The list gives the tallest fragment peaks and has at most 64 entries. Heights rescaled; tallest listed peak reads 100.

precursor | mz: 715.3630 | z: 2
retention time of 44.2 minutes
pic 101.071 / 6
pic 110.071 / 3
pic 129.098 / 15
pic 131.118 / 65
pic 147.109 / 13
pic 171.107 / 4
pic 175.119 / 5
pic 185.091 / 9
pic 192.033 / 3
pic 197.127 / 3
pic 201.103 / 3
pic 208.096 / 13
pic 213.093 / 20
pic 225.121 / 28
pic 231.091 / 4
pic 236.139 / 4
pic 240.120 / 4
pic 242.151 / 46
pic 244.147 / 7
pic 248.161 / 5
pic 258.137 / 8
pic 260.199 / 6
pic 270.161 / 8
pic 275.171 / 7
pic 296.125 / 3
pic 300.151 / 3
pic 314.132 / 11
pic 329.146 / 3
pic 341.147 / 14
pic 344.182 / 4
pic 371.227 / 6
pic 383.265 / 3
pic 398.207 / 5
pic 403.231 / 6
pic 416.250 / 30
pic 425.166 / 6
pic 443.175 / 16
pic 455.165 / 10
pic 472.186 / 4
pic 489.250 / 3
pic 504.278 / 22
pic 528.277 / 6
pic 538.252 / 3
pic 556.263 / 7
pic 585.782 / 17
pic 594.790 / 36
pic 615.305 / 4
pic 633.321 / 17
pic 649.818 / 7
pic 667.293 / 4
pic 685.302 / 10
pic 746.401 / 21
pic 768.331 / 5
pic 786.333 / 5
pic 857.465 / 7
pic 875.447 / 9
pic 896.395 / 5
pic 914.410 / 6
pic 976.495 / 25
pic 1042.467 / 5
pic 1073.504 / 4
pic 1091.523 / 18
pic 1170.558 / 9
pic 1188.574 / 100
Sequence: LQPDTELETQQK 99%
Calculated mass: 1428.7096 Da; Mass error: +1.3 ppm; Intensity explained: 57%; Bonds covered: 9 of 11; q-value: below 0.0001; Measured neutral mass: 1428.711 Da; Order not shown by the fragments: L1-Q2, Q11-K12
Explained peaks: 1188.574: y_10, 242.151: b_2, 594.790: y_10^2, 225.121: b_2-17, 976.495: y_8, 504.278: y_4, 746.401: y_6, 1091.523: y_9, 585.782: y_10-18^2, 633.321: y_5, 443.175: int PDTE, 341.147: int QPD, 685.302: int PDTELE, 1170.558: y_10-18, 875.447: y_7, 649.818: y_11-18^2, 556.263: int PDTEL, 275.171: y_2, 101.071: immonium Q, 403.231: y_3, 615.305: y_5-18, 1073.504: y_9-18, 344.182: int TEL, 667.293: b_6-17, 538.252: b_5-17

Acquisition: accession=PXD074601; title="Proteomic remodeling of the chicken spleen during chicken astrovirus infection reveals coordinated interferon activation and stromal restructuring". The sample analysed here came from Gallus gallus. The sample: strain: specific-pathogen-free White Leghorn; material: spleen; time: 4 days post-infection. The peptides come from proteins digested with trypsin. Recorded on Q Exactive.